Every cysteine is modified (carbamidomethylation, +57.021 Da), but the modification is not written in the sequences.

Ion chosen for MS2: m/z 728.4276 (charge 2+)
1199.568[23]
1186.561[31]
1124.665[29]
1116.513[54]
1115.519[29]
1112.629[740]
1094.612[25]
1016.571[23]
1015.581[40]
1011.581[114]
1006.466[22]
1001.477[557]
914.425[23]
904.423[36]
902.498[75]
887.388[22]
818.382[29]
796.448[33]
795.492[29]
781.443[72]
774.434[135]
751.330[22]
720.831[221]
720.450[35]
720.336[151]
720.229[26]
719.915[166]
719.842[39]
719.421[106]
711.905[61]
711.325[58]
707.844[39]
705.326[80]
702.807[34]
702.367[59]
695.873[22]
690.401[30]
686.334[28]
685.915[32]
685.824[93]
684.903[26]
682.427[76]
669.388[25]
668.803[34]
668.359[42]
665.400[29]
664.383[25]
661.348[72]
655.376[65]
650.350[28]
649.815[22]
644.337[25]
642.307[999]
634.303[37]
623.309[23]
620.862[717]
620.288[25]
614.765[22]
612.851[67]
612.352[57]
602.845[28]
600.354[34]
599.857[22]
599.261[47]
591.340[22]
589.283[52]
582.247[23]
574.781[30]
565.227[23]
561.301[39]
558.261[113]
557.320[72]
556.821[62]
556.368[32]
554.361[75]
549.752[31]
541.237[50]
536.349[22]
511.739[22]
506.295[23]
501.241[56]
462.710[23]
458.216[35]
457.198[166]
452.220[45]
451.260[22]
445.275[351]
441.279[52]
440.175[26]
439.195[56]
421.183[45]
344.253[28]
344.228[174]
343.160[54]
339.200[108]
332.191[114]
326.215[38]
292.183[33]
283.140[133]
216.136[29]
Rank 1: SKKPIQLTDIGQK 99%
Molecular formula: C64H114N18O20
Precursor mass error: -3.5 ppm
Matched intensity: 45%
Bond coverage: 11 of 12
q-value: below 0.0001
Measured neutral mass: 1454.841 Da
Order not shown by the fragments: T8-D9
Labelled peaks: 216.136 [b2], 326.215 [b3-H2O], 332.191 [y3], 339.200 [internal PIQ], 344.228 [b3], 441.279 [b4], 445.275 [y4], 506.295 [b9^2], 536.349 [b5-H2O], 554.361 [b5], 556.821 [y10^2], 557.320 [y10^2 M+1], 591.340 [b11^2], 612.352 [y11-NH3^2], 612.851 [y11-NH3^2 M+1], 620.862 [y11^2], 644.337 [y6-NH3], 655.376 [b12^2], 661.348 [y6], 665.400 [b6-NH3], 668.359 [internal PIQLTD], 682.427 [b6], 684.903 [y12^2], 719.421 [parent-H2O^2], 719.915 [parent-NH3^2], 774.434 [y7], 902.498 [y8], 1011.581 [b9], 1015.581 [y9], 1094.612 [y10-H2O], 1112.629 [y10], 1124.665 [b10]
Probable co-eluting peptide: SSPANPSDLHYGGR/2 at m/z 729.34, with 343.160 [b4], 589.283 [y5], 702.367 [y6], 904.423 [y8], 1001.477 [y9], 1115.519 [y10], 1186.561 [y11]

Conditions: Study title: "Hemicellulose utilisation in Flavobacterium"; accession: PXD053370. The sample under study is from Flavobacterium sp. F52. The digestion used trypsin. MS instrument: Orbitrap Fusion.